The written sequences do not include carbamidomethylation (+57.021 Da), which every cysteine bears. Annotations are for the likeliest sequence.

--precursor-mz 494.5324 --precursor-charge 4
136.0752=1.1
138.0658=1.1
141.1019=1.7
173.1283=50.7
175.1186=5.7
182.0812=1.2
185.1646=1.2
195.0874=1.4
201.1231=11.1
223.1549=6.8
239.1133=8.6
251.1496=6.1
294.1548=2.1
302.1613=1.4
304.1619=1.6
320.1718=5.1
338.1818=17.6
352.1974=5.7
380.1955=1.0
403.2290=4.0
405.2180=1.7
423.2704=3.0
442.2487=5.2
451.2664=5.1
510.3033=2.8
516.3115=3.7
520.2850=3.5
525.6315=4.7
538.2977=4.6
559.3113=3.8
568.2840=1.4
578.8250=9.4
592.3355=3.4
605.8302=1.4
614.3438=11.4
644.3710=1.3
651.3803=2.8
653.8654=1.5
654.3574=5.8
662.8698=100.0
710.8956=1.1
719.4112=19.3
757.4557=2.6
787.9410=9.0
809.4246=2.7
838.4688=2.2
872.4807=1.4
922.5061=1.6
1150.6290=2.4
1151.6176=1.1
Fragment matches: 175.1186: y1 +R, 304.1619: y2 +E, 403.2290: y3 +V, 516.3115: y4 +I, 644.3710: y5 +Q, 757.4557: y6 +I, 872.4807: y7 +D, 578.8250: y10²⁺ +GAR, 614.3438: y11²⁺ +A, 662.8698: y12²⁺ +P, 442.2487: y12³⁺, 719.4112: y13²⁺ +I, 787.9410: y14²⁺ +H, 525.6315: y14³⁺, 838.4688: y15²⁺ +T, 559.3113: y15³⁺, 592.3355: y16³⁺ +V, 201.1231: b2 +SL, 538.2977: b5 +VTH, 651.3803: b6 +I, 605.8302: y11-NH3²⁺, 653.8654: y12-H2O²⁺, 654.3574: y12-NH3²⁺, 710.8956: y13-NH3²⁺, 520.2850: b5-H2O, 173.1283: a2, 510.3033: a5, 223.1549: HI-CO internal, 239.1133: TH internal, 251.1496: HI internal, 320.1718: VTH-H2O internal, 338.1818: VTH internal, 352.1974: THI internal, 451.2664: LVTH internal, 568.2840: PAGARD internal
Putative peptide: SLVTHIPAGARDIQIVER
Match probability: 0.99
PTMs: none
Formula: C86H147N27O26
Calculated mass: 1974.1011 Da
Precursor mass error: -0.3 ppm
Explained intensity: 93%
Protein: ADAMTS-like protein 2 (Adamtsl2, Q7TSK7)
Residues: 230-247
Protein's organism: Mus musculus
Precursor neutral mass: 1974.100 Da
Peptide ends: one end was not made by the enzyme

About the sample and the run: Organism: Mus musculus. Recorded for this sample: strain: HEK293T (expression host); material: purified recombinant ADAMTSL2-Myc-6xHis protein. Digestion of the proteins employed chymotrypsin. Spectra were acquired by HCD fragmentation; the instrument was Q Exactive.